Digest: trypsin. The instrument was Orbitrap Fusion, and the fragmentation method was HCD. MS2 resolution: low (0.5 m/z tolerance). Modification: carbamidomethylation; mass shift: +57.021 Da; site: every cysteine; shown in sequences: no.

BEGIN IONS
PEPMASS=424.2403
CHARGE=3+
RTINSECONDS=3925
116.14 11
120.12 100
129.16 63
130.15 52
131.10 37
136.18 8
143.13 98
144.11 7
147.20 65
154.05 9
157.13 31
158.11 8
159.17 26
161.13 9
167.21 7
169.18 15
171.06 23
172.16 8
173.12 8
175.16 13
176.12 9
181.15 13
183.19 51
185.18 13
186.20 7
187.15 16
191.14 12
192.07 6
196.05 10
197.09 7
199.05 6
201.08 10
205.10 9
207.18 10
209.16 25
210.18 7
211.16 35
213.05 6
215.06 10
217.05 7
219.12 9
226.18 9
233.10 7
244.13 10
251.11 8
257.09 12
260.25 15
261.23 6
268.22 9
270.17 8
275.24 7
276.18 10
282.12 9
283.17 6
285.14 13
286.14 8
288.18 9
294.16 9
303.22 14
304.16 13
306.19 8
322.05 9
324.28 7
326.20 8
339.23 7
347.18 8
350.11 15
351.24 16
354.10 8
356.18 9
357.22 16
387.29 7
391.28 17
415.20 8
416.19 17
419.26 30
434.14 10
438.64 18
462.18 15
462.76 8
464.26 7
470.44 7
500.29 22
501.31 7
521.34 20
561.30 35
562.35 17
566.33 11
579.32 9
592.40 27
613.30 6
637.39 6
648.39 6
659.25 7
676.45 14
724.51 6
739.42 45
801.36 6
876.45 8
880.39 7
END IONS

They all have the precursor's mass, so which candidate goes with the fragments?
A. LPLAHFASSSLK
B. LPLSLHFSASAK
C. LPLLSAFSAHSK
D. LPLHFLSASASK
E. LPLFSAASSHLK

Candidate A. b and y ions with a match: 17 for A, 6 for B, 7 for C, 8 for D and 11 for E.

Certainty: confident
Ions assigned: 120.12 immonium F, 129.16 y1-H2O, 147.20 y1, 183.19 a2, 211.16 b2, 260.25 y2, 324.28 b3, 347.18 y3, 419.26 b8++, 462.76 b9++, 521.34 y5, 579.32 y11++, 592.40 y6, 739.42 y7, 876.45 y8